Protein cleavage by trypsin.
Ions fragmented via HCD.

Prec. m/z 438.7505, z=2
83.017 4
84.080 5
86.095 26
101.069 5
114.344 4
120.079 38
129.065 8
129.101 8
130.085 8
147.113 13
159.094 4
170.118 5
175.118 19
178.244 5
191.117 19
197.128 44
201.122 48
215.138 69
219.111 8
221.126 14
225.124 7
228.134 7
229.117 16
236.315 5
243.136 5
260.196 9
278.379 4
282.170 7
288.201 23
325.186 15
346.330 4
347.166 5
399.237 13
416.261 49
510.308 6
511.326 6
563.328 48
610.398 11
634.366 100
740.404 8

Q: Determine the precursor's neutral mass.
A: A neutral mass of 875.486 Da follows from (m/z − 1.00728) × 2.

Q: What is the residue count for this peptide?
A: 7 amino acid residues.

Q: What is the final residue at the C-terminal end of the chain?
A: Arginine [R].

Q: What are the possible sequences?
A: {"EIAFQLR": "95%"}

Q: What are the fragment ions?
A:
86.095: immonium L/I
101.069: immonium Q
120.079: immonium F
175.118: y1+
191.117: int AF-CO
215.138: a2+
219.111: int AF
225.124: b2-H2O+
243.136: b2+
282.170: y4++
288.201: y2+
399.237: y3-NH3+
416.261: y3+
563.328: y4+
634.366: y5+

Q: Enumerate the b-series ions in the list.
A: b2.